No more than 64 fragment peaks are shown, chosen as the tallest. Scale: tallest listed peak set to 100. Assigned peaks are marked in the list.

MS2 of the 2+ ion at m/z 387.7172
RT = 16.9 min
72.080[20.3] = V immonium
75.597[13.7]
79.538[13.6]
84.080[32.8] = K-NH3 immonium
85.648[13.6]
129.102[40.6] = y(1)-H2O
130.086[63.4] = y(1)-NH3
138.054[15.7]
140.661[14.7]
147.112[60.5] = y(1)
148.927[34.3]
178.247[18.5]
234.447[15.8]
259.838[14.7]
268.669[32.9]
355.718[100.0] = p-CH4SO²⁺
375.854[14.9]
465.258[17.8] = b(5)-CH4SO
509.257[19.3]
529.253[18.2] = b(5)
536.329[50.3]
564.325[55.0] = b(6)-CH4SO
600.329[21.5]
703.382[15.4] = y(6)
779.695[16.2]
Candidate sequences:
  AM[Oxidation]RPGVK - 98%
Molecular formula: C32H59N11O9S
Error: -2.5 ppm
Bond coverage: 3 of 6
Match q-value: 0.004

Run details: The sample material stems from Prevotella intermedia ATCC 25611 = DSM 20706. Sample details: strain: ATCC 25611. Digest: trypsin. What were the spectra measured on? Orbitrap Fusion Lumos.